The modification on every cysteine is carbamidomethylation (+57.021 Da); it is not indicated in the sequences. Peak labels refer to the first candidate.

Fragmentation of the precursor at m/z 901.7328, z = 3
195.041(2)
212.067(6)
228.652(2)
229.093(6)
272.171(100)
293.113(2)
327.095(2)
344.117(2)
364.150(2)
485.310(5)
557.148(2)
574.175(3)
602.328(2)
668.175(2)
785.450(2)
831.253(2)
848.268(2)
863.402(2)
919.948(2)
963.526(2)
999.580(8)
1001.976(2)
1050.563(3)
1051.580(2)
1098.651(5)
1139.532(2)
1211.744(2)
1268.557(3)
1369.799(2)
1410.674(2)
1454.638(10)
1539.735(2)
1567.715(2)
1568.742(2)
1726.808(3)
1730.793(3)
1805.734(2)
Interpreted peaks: 272.171 [y2 +PR], 602.328 [y5 +SKD], 963.526 [y8 +FTI], 1050.563 [y9 +S], 1410.674 [y13], 1539.735 [y14 +E], 863.402 [y15^2 +W], 919.948 [y16^2 +I], 229.093 [b2 +NN], 344.117 [b3 +D], 574.175 [b5 +DD], 212.067 [b2-17], 327.095 [b3-17], 557.148 [b5-17], 848.268 [b7-17]
Rank 1: NNDDDQYIWESDSASFTISKDPR
Match confidence: high
Alternatives: none
Modified residues: none; Mass error: +1.2 ppm; Intensity explained: 68%; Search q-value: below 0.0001; Taxon: Caenorhabditis elegans; Residues the ladder does not order: Q6-Y7, S11-A14, F16-I18, S19-D21, P22-R23
Probable co-eluting peptide: YEAAGTLVTLSNVPAAVK/2 at m/z 902.50, with 293.113 [b2], 364.150 [b3], 485.310 [y5], 785.450 [y8], 999.580 [y10], 1098.651 [y11], 1211.744 [y12], 1369.799 [y14]

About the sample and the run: Taxonomy: Caenorhabditis elegans. The sample: material: whole animals, neuronal proteins labelled by TurboID; genotype: pan-neuronal pkc-1(A160E) gain of function; pan-neuronal TurboID; time: young adult; extract: streptavidin-enriched proteins, total peptides. Cleaved with trypsin. Fragmentation was carried out by HCD, with Q Exactive HF as the instrument.